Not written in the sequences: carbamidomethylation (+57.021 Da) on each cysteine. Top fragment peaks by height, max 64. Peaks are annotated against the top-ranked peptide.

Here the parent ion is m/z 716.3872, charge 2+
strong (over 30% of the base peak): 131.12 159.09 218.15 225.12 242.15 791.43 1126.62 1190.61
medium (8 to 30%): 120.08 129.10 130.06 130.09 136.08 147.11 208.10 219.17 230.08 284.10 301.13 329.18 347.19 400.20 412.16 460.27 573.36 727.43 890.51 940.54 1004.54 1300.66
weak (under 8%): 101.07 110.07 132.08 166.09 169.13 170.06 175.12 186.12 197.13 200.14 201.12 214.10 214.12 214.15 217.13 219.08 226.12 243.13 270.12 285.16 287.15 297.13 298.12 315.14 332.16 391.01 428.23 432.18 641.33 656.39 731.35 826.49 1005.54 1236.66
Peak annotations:
- y(1) +K, 147.11
- y(2) +A, 218.15
- y(3) +E, 347.19
- y(4) +L, 460.27
- y(5) +I, 573.36
- y(7) +AM[+15.9949], 791.43
- y(8) +V, 890.51
- y(9) +N, 1004.54
- y(10) +W, 1190.61
- b(2) +IQ, 242.15
- b(3) +W, 428.23
- b(5) +NV, 641.33
- y(1)-H2O, 129.10
- y(1)-NH3, 130.09
- y(2)-H2O, 200.14
- y(2)-NH3, 201.12
- y(3)-H2O, 329.18
- y(6)-CH4SO, 656.39
- y(7)-CH4SO, 727.43
- y(9)-CH4SO, 940.54
- y(10)-CH4SO, 1126.62
- y(11)-H2O, 1300.66
- b(2)-NH3, 225.12
- a(2), 214.15
- internal NV-CO, 186.12
- internal NV, 214.12
- internal AM[+15.9949], 219.08
- internal LE, 243.13
- internal NVA, 285.16
- internal QW-CO, 287.15
- internal WN, 301.13
- internal QW, 315.14
- internal AM[+15.9949]I, 332.16
- internal WNV, 400.20
- Imm-Q, 101.07
- Imm-W, 159.09
Possible peptides:
1. IQWNVAM[+15.9949]ILEAK: firm
Molecular formula: C65H106N16O18S
Theoretical neutral mass: 1430.7592 Da
Explained intensity: 68%
Precursor neutral mass: 1430.760 Da

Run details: Proteolysis: trypsin. Instrument = Q Exactive. The software merged each recognised isotope cluster into one peak at charge 1.